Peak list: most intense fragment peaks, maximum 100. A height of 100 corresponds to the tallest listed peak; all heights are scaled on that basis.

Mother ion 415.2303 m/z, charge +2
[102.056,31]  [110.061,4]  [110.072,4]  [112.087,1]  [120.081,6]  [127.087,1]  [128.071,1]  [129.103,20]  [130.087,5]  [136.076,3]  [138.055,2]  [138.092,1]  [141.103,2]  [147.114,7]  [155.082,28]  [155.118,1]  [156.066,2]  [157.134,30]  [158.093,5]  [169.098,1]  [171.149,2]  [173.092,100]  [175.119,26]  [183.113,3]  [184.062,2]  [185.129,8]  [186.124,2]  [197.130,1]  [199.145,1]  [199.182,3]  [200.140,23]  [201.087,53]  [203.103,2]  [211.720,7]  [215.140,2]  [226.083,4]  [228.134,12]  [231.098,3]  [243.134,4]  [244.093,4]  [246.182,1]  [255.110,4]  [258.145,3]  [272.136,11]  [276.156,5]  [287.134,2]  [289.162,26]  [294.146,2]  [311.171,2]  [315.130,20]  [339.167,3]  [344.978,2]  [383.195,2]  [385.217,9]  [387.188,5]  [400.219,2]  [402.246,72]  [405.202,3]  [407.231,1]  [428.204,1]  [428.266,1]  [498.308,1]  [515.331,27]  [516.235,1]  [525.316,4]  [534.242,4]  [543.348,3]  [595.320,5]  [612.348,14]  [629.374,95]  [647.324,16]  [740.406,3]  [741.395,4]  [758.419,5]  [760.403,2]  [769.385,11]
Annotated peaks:
y1 +R	175.119
y2 +N	289.162
y3 +L	402.246
y4 +I	515.331
y5 +N	629.374
y6 +E	758.419
b2 +AE	201.087
b3 +N	315.130
y1-NH3	158.093
y2-NH3	272.136
y3-NH3	385.217
y4-NH3	498.308
y5-NH3	612.348
y6-H2O	740.406
y6-NH3	741.395
a2	173.092
a3	287.134
int NI-CO	200.140
int EN-H2O	226.083
int NI	228.134
int EN	244.093
Imm-E	102.056
Imm-R-NH3	112.087
Sequence: AENILNR - high
Mods: none
Chemical formula: C34H60N12O12
Monoisotopic mass: 828.4454 Da
Error: +0.8 ppm
Intensity explained: 70%
Backbone bonds with an ion: 6 of 6
Protein: Flagellar motor switch protein FliG (fliG, P23448)
Residues: 95-101
Protein's organism: Bacillus subtilis
Precursor neutral mass: 828.446 Da
Stretches of unproven order: none

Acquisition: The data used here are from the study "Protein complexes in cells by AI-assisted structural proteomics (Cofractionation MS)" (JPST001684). The sample was prepared from Bacillus subtilis subsp. subtilis str. 168. Conditions of this sample: strain: 168. The digest was prepared with trypsin. Acquisition was done on Q Exactive.